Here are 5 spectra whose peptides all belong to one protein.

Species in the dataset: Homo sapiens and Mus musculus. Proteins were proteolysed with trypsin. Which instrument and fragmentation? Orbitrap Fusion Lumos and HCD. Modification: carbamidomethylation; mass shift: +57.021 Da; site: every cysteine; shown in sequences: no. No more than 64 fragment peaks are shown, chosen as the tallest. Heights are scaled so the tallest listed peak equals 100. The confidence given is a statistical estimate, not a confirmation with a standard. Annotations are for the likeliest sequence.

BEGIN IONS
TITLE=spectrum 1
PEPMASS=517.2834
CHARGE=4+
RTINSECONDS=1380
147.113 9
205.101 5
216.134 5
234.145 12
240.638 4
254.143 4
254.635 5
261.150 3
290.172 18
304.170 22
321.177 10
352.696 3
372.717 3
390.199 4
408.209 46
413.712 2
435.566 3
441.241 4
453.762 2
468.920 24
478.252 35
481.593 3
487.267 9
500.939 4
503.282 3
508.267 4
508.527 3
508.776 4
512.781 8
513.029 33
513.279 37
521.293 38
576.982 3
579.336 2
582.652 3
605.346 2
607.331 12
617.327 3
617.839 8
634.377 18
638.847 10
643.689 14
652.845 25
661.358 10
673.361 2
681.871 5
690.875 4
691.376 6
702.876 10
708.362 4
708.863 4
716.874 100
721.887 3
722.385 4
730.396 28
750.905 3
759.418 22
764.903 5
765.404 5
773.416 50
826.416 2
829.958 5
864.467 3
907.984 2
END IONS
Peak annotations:
147.113 → y1 +K
234.145 → y2 +S
321.177 → y3 +S
408.209 → y4 +S
521.293 → y5 +I
261.150 → y5++
634.377 → y6 +I
617.839 → y12++
681.871 → y13++ +Q
730.396 → y14++ +P
487.267 → y14+++
605.346 → y17+++ +RVV
643.689 → y18+++ +D
205.101 → b3++ +HDR
508.267 → b4 +V
254.635 → b4++
607.331 → b5 +V
304.170 → b5++
352.696 → b6++ +P
617.327 → b11++
652.845 → b12++ +A
435.566 → b12+++
716.874 → b13++ +Q
478.252 → b13+++
773.416 → b14++ +I
829.958 → b15++ +I
582.652 → b16+++ +S
216.134 → y2-H2O
390.199 → y4-H2O
503.282 → y5-H2O
372.717 → y7-H2O++
673.361 → y13-NH3++
721.887 → y14-NH3++
708.362 → b13-NH3++
764.903 → b14-NH3++
864.467 → b16-H2O++
907.984 → b17-H2O++
579.336 → a5
512.781 → precursor-H2O++++
513.029 → precursor-NH3++++
513.279 → precursor-NH3++++ M+1
708.863 → b13-NH3++ M+1
722.385 → y14-NH3++ M+1
765.404 → b14-NH3++ M+1
Putative peptide: HDRVVPQSRASAQIISSSK
Confidence: firm, 99%
Could also be: none close

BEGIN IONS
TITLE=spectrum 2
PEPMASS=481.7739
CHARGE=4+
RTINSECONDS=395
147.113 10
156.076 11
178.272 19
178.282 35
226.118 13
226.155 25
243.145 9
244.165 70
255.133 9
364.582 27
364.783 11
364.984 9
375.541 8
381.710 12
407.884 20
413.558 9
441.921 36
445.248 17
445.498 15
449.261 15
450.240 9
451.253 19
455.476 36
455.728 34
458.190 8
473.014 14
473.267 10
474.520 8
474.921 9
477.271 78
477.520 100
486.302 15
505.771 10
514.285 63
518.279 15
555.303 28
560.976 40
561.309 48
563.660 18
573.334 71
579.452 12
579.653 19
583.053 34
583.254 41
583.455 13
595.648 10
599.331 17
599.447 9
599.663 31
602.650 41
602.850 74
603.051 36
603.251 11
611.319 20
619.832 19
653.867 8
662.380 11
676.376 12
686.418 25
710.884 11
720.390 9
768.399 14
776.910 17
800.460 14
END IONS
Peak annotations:
147.113 → y1 +K
244.165 → y2 +P
486.302 → y4 +NK
573.334 → y5 +S
686.418 → y6 +I
800.460 → y7 +N
449.261 → y8++ +P
255.133 → b4++
381.710 → b6++ +PR
450.240 → b7++ +H
514.285 → b8++ +K
375.541 → b9+++ +P
619.832 → b10++ +N
413.558 → b10+++
676.376 → b11++ +I
451.253 → b11+++
776.910 → b13++ +SN
518.279 → b13+++
560.976 → b14+++ +K
226.155 → y2-H2O
505.771 → b8-NH3++
611.319 → b10-NH3++
710.884 → b12-H2O++
768.399 → b13-NH3++
477.271 → precursor-H2O++++
477.520 → precursor-NH3++++
243.145 → internal-NK
561.309 → b14+++ M+1
Putative peptide: RQHSPRHKPNISNKPK
Confidence: firm, 99%
Could also be: none close

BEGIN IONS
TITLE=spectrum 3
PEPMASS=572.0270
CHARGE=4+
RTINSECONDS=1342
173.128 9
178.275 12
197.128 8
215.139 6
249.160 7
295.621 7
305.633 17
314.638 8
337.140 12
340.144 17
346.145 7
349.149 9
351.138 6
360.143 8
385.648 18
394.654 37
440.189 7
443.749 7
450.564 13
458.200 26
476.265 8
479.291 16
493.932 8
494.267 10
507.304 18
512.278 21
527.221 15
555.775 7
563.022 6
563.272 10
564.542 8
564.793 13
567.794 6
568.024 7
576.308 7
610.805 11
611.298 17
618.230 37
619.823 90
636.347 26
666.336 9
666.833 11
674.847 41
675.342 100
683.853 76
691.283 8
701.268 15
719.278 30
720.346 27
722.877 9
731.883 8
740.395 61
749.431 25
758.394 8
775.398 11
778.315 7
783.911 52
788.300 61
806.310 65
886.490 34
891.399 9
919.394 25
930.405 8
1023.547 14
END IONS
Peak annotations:
507.304 → y4
636.347 → y5 +E
749.431 → y6 +L
886.490 → y7 +H
443.749 → y7++
1023.547 → y8 +H
512.278 → y8++
576.308 → y9++ +Q
619.823 → y10++ +S
683.853 → y11++ +Q
740.395 → y12++ +L
493.932 → y12+++
783.911 → y13++ +S
458.200 → b4
618.230 → b5 +C
719.278 → b6 +T
360.143 → b6++
806.310 → b7 +S
919.394 → b8 +L
567.794 → y9-NH3++
674.847 → y11-H2O++
675.342 → y11-NH3++
731.883 → y12-NH3++
775.398 → y13-NH3++
440.189 → b4-H2O
701.268 → b6-H2O
351.138 → b6-H2O++
788.300 → b7-H2O
394.654 → b7-H2O++
691.283 → a6
778.315 → a7
891.399 → a8
494.267 → y12+++ M+1
Putative peptide: ERGDCTSLQSQHHLEGFRK
Confidence: firm, 99%
Could also be: none close

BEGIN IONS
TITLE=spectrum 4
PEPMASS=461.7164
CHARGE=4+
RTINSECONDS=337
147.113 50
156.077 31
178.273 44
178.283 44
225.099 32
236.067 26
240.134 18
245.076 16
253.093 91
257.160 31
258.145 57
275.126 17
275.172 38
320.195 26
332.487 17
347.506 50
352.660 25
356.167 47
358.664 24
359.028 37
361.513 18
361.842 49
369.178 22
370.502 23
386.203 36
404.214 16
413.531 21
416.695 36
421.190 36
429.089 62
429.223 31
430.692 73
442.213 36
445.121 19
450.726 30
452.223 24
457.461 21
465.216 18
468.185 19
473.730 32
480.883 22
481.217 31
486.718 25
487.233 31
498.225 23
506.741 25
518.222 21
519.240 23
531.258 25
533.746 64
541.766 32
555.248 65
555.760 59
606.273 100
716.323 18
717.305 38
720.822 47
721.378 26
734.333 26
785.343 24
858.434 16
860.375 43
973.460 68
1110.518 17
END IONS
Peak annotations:
147.113 → y1 +K
275.172 → y2 +Q
404.214 → y3 +E
519.240 → y4 +D
606.273 → y5 +S
734.333 → y6 +Q
531.258 → y13+++
253.093 → b2 +DH
860.375 → b7
430.692 → b7++
973.460 → b8 +I
487.233 → b8++
1110.518 → b9 +H
555.760 → b9++
413.531 → b10+++ +Q
720.822 → b12++ +SD
480.883 → b12+++
785.343 → b13++ +E
257.160 → y2-H2O
258.145 → y2-NH3
386.203 → y3-H2O
716.323 → y6-H2O
717.305 → y6-NH3
358.664 → y6-H2O++
225.099 → a2
457.461 → precursor-NH3++++
245.076 → internal-DE
468.185 → internal-HQSD
481.217 → b12+++ M+1
Putative peptide: DHNAREHIHQSDEQK
Confidence: firm, 99%
Could also be: none close

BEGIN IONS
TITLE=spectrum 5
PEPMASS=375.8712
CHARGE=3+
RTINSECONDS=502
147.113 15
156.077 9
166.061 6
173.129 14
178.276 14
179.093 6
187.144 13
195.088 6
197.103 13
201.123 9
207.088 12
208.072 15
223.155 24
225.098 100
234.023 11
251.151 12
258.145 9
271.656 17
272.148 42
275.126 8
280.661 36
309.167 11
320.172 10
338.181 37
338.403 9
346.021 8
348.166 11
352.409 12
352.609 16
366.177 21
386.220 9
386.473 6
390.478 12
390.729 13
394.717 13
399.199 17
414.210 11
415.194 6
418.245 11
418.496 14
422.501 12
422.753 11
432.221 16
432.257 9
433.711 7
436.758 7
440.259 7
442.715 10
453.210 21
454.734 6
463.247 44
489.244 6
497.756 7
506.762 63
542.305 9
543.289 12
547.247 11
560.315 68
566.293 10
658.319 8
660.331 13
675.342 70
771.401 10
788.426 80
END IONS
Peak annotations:
147.113 → y1 +K
432.257 → y3 +RE
560.315 → y4 +Q
280.661 → y4++
675.342 → y5 +D
788.426 → y6 +I
394.717 → y6++
463.247 → y7++ +H
309.167 → y7+++
506.762 → y8++ +S
201.123 → b2 +LS
338.181 → b3 +H
566.293 → b5 +ID
258.145 → y2-H2O
542.305 → y4-H2O
543.289 → y4-NH3
271.656 → y4-H2O++
272.148 → y4-NH3++
658.319 → y5-NH3
771.401 → y6-NH3
454.734 → y7-NH3++
497.756 → y8-H2O++
320.172 → b3-H2O
173.129 → a2
197.103 → internal-SH-CO
207.088 → internal-SH-H2O
223.155 → internal-HI-CO
225.098 → internal-SH
251.151 → internal-HI
366.177 → internal-HID
414.210 → internal-QRE
453.210 → internal-SHID
Putative peptide: LSHIDQREK
Confidence: firm, 99%
Could also be: none close

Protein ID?
Ubiquitin carboxyl-terminal hydrolase 53 (USP53, Q70EK8, Homo sapiens).

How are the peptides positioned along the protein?
LSHIDQREK (432-440), HDRVVPQSRASAQIISSSK (518-536), RQHSPRHKPNISNKPK (603-618), ERGDCTSLQSQHHLEGFRK (736-754), DHNAREHIHQSDEQK (804-818).

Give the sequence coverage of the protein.
The coverage comes to 78 of 1073 residues, or 7%.